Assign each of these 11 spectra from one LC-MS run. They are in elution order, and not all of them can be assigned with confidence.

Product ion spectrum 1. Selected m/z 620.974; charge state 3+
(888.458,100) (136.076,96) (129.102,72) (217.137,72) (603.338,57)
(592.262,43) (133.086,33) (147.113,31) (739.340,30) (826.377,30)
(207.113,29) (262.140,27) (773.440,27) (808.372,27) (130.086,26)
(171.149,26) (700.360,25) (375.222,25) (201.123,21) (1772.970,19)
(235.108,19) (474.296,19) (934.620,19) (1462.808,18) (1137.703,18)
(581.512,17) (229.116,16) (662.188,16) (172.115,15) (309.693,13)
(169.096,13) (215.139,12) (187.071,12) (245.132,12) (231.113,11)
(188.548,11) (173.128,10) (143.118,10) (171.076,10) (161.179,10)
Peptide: KGNEYFSFN[Deamidated]GIEVLDK (prob. 90%)
Share of listed intensity explained: 61% | Species: Helicobacter pylori
Fragment annotation: 129.102 = y1-H2O+ | 130.086 = y1-NH3+ | 136.076 = immonium Y | 147.113 = y1+ | 169.096 = b2-NH3+ | 207.113 = int(FS-CO) | 235.108 = int(FS) | 262.140 = y2+ | 375.222 = y3+ | 474.296 = y4+ | 592.262 = b5+ | 603.338 = y5+ | 739.340 = b6+ | 773.440 = y7+ | 808.372 = b7-H2O+ | 826.377 = b7+ | 888.458 = y8+

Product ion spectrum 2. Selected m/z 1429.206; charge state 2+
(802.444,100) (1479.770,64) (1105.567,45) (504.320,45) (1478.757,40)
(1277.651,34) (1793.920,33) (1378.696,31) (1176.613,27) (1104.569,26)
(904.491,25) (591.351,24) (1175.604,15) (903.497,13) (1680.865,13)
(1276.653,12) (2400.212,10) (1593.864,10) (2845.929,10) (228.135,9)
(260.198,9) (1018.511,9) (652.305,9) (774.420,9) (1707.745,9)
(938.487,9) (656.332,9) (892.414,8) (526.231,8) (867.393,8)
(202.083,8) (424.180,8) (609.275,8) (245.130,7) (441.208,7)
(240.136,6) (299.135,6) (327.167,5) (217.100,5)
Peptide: GSLSNLNNTYNSITTTASNTPNSPFLK picked at isotope +1 (prob. 85%); or none of these (prob. 15%)
Share of listed intensity explained: 69%
Fragment annotation: 202.083 = int(SN) | 228.135 = int(NL) | 240.136 = b3-H2O+ | 245.130 = int(PF) | 260.198 = y2+ | 299.135 = int(PNS) | 327.167 = b4-H2O+ | 441.208 = b5-H2O+ | 504.320 = y4+ | 591.351 = y5+ | 802.444 = y7+ | 903.497 = y8+ | 1104.569 = y10+ | 1105.567 = y10+ M+1 | 1175.604 = y11+ | 1176.613 = y11+ M+1 | 1276.653 = y12+ | 1277.651 = y12+ M+1 | 1478.757 = y14+ | 1479.770 = y14+ M+1

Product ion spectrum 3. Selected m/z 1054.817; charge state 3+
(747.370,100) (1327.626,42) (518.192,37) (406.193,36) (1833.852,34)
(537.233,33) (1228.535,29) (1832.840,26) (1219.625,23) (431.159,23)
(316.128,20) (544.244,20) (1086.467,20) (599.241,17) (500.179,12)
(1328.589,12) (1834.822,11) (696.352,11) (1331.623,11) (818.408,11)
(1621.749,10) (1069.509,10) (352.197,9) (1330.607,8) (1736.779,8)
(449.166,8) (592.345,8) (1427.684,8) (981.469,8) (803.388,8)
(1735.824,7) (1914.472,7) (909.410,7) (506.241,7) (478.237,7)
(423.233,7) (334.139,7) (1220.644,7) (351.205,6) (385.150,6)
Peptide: EGFDSVC[Carbamidomethyl]LATLHPN[Deamidated]GHVVC[Carbamidomethyl]SYAPLMSDGK (prob. 90%)
Share of listed intensity explained: 63%
Fragment annotation: 316.128 = b3-H2O+ | 334.139 = b3+ | 352.197 = int(TLH) | 406.193 = y4+ | 423.233 = int(ATLH) | 431.159 = b4-H2O+ | 449.166 = b4+ | 518.192 = b5-H2O+ | 537.233 = y5+ | 544.244 = int(PLMSD) | 747.370 = y7+ | 818.408 = y8+ | 909.410 = b17-H2O++ | 981.469 = y9+ | 1228.535 = y11+ | 1330.607 = b12+ | 1736.779 = b16+ | 1832.840 = y17+ | 1833.852 = y17+ M+1

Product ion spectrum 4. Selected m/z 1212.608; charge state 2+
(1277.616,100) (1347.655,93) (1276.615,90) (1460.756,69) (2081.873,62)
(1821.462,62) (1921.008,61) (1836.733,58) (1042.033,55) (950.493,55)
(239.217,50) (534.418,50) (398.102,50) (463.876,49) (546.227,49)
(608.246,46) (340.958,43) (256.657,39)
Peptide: QFNNQAFLIAPNDELYEQIR picked at isotope +1 (prob. 30%); or QFNNQAFLIAPNDEIYEQIR picked at isotope +1 (prob. 30%); or none of these (prob. 40%)
Fragment annotation, assuming the first: 950.493 = y7+ | 1276.615 = y10+ | 1277.616 = y10+ M+1 | 1347.655 = y11+ | 1460.756 = y12+

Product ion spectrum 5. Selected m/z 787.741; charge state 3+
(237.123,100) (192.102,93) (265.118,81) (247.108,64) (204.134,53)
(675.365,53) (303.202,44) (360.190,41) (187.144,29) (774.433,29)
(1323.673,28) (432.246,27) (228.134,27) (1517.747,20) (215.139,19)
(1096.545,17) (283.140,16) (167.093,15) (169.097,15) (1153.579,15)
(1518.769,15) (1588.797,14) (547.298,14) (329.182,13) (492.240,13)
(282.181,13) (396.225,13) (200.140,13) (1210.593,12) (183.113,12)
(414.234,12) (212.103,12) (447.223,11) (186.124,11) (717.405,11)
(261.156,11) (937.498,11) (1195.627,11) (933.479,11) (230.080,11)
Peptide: YTINPAIAH[Carbamidomethyl]GISEYVGSVEVGK (prob. 70%); or YTINPAIAHGISE[Carbamidomethyl]YVGSVEVGK (prob. 5%); or none of these (prob. 25%)
Fragment annotation, assuming the first: 169.097 = int(PA) | 186.124 = y2-H2O+ | 187.144 = int(TI-CO) | 200.140 = int(IN-CO) | 204.134 = y2+ | 212.103 = int(NP) | 215.139 = int(TI) | 228.134 = int(IN) | 237.123 = a2+ | 247.108 = b2-H2O+ | 265.118 = b2+ | 282.181 = int(PAI) | 283.140 = int(NPA) | 303.202 = y3+ | 329.182 = y7-H2O++ | 360.190 = b3-H2O+ | 396.225 = int(INPA) | 414.234 = y4-H2O+ | 432.246 = y4+ | 492.240 = b4+ | 547.298 = int(PAIAH[Carbamidomethyl]) | 675.365 = y7+ | 774.433 = y8+ | 937.498 = y9+ | 1153.579 = y11+ | 1323.673 = y13+ | 1517.747 = y14+ | 1588.797 = y15+

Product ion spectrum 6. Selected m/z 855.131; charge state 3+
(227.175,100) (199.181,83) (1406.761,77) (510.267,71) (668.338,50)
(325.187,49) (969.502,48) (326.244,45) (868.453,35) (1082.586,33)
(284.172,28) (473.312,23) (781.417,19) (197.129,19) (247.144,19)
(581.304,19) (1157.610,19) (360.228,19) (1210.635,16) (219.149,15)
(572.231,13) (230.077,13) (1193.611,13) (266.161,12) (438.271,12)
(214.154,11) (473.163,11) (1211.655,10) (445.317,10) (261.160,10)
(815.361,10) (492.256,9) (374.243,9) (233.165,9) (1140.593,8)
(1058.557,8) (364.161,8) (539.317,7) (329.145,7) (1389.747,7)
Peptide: LIVFLN[Deamidated]ENNVPVQLTSISAPEHK (prob. 35%); or LIVFLNEN[Deamidated]NVPVQLTSISAPEHK (prob. 35%); or LIVFLNENN[Deamidated]VPVQLTSISAPEHK (prob. 30%)
Species: Helicobacter pylori
Fragment annotation, assuming the first: 197.129 = int(VP) | 199.181 = a2+ | 219.149 = int(VF-CO) | 227.175 = b2+ | 233.165 = int(FL-CO) | 247.144 = int(VF) | 261.160 = int(FL) | 266.161 = y2-H2O+ | 284.172 = y2+ | 325.187 = int(PVQ) | 326.244 = b3+ | 360.228 = int(IVF) | 364.161 = int(PEH) | 438.271 = int(PVQL) | 445.317 = a4+ | 473.163 = int(N[Deamidated]ENN) | 473.312 = b4+ | 492.256 = y4-H2O+ | 510.267 = y4+ | 539.317 = int(PVQLT) | 581.304 = y5+ | 668.338 = y6+ | 781.417 = y7+ | 868.453 = y8+ | 969.502 = y9+ | 1058.557 = b9+ | 1082.586 = y10+ | 1140.593 = b10-NH3+ | 1157.610 = b10+ | 1193.611 = y11-NH3+ | 1210.635 = y11+ | 1389.747 = y13-NH3+ | 1406.761 = y13+

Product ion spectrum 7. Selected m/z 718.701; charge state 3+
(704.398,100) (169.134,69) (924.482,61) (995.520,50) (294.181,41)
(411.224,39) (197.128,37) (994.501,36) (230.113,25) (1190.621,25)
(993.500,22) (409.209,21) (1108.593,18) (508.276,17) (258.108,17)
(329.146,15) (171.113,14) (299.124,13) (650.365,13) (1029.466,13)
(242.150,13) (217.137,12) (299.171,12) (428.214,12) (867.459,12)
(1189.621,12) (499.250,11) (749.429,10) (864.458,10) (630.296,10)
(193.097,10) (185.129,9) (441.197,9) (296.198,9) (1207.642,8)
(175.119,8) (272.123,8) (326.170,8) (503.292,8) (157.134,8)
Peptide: GIQEAM[Oxidation]QNGVLAGYPVVDFK picked at isotope +2 (prob. 95%)
Share of listed intensity explained: 70% | Species: Helicobacter pylori
Fragment annotation: 157.134 = int(LA-CO) | 169.134 = int(PV-CO) | 171.113 = b2+ | 185.129 = int(LA) | 197.128 = int(PV) | 230.113 = int(QE-CO) | 242.150 = int(IQ) | 258.108 = int(QE) | 294.181 = y2+ | 296.198 = int(PVV) | 299.171 = b3+ | 329.146 = int(QEA) | 409.209 = y3+ | 411.224 = int(PVVD) | 428.214 = b4+ | 499.250 = b5+ | 508.276 = y4+ | 704.398 = y6+ | 867.459 = y7+ | 924.482 = y8+ | 995.520 = y9+

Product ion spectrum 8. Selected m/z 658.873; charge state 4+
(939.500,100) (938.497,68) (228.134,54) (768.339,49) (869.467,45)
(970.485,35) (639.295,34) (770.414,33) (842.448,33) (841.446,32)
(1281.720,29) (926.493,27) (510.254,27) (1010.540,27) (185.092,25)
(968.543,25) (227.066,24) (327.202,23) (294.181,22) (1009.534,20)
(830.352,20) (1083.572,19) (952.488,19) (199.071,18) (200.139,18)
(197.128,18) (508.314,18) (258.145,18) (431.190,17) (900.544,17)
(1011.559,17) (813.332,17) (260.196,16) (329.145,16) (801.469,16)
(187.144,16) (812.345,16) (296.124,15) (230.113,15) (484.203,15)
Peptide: unknown

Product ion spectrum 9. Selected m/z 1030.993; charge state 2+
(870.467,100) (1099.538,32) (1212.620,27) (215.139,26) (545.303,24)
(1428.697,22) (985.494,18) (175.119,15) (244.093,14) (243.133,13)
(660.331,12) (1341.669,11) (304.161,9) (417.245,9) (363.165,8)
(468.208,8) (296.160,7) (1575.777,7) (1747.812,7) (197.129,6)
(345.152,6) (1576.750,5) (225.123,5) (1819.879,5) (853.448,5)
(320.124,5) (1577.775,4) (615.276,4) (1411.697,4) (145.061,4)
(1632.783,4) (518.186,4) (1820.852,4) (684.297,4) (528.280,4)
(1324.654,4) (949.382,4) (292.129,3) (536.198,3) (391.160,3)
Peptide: EIAN[Deamidated]GFSELNDPLDQLER (prob. 99%)
Share of listed intensity explained: 85% | Species: Helicobacter pylori
Fragment annotation: 175.119 = y1+ | 215.139 = a2+ | 225.123 = b2-H2O+ | 243.133 = b2+ | 244.093 = int(DQ) | 292.129 = int(GFS) | 296.160 = b3-H2O+ | 304.161 = y2+ | 320.124 = int(N[Deamidated]GF) | 391.160 = int(AN[Deamidated]GF) | 417.245 = y3+ | 468.208 = b5-H2O+ | 528.280 = y4-NH3+ | 545.303 = y4+ | 615.276 = b6-H2O+ | 660.331 = y5+ | 853.448 = y7-NH3+ | 870.467 = y7+ | 985.494 = y8+ | 1099.538 = y9+ | 1212.620 = y10+ | 1341.669 = y11+ | 1428.697 = y12+ | 1632.783 = y14+ | 1747.812 = y15+

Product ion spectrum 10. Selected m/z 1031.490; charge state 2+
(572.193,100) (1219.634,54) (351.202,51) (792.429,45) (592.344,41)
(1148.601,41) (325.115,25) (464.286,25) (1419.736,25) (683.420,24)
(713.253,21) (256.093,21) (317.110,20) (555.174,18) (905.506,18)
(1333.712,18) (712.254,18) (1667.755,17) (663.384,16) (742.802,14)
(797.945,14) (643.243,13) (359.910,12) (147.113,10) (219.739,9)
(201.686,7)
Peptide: GN[Ammonia-loss]TSNDASLADQIEAGAIGFK (prob. 70%); or none of these (prob. 30%)
Fragment annotation: 147.113 = y1+ | 256.093 = b3+ | 317.110 = int(SND) | 325.115 = b4-H2O+ | 351.202 = y3+ | 464.286 = y4+ | 555.174 = b6-NH3+ | 572.193 = b6+ | 592.344 = y6+ | 663.384 = y7+ | 712.254 = b8-H2O+ | 792.429 = y8+ | 905.506 = y9+ | 1148.601 = y11+ | 1219.634 = y12+ | 1419.736 = y14+

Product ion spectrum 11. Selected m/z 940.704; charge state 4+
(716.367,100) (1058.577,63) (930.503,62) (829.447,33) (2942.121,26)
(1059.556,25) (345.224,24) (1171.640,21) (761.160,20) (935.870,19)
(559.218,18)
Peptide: NNPYSPQGIDTNYYLNQNSYNQIQTINQELGR (prob. 30%); or NNPYSPQGIETNYYLNQNAYNQIQTINQELGR picked at isotope +2 (prob. 25%); or none of these (prob. 45%)
Fragment annotation, assuming the first: 345.224 = y3+ | 559.218 = b5-NH3+ | 716.367 = y6+ | 829.447 = y7+ | 930.503 = y8+ | 1171.640 = y10+

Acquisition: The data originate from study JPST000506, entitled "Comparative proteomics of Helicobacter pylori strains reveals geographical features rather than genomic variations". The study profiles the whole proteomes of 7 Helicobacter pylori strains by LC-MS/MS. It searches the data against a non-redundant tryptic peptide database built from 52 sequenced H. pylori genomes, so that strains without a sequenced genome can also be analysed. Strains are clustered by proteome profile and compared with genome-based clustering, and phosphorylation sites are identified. Proteins were subjected to digestion with trypsin.